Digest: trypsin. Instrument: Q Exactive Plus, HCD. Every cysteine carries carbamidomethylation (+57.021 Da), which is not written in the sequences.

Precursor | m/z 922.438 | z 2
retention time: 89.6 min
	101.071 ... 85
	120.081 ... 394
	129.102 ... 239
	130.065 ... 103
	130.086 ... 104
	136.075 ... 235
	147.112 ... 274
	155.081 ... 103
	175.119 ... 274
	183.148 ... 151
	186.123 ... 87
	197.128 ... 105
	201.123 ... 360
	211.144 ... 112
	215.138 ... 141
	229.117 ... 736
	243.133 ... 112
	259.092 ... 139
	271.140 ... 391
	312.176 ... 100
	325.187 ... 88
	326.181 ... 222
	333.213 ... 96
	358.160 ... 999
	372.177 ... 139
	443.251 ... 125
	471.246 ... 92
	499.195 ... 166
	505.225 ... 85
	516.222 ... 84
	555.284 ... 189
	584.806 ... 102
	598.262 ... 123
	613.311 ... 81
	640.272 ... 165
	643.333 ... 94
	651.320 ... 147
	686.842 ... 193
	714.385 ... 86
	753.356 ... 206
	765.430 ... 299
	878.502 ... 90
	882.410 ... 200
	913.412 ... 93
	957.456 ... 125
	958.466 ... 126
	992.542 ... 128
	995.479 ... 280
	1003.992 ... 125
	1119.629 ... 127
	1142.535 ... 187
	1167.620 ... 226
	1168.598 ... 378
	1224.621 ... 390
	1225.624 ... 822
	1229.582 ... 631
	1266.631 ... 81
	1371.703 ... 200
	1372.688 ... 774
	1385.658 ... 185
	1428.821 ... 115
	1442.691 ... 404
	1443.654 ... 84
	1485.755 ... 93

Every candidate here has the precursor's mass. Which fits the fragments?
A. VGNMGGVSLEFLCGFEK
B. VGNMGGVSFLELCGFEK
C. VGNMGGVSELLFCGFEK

B, sequence VGNMGGVSFLELCGFEK. Compare the matched b and y ions: 9 for A, 11 for B and 8 for C.

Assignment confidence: 99%
Assigned peaks: 120.081 (immonium F), 129.102 (a2), 130.086 (y1-17), 147.112 (y1), 271.140 (b3), 499.195 (b6-17), 516.222 (b6), 598.262 (b7-17), 640.272 (y5), 753.356 (y6), 882.410 (y7), 995.479 (y8), 1142.535 (y9), 1229.582 (y10), 1385.658 (y12), 1442.691 (y13)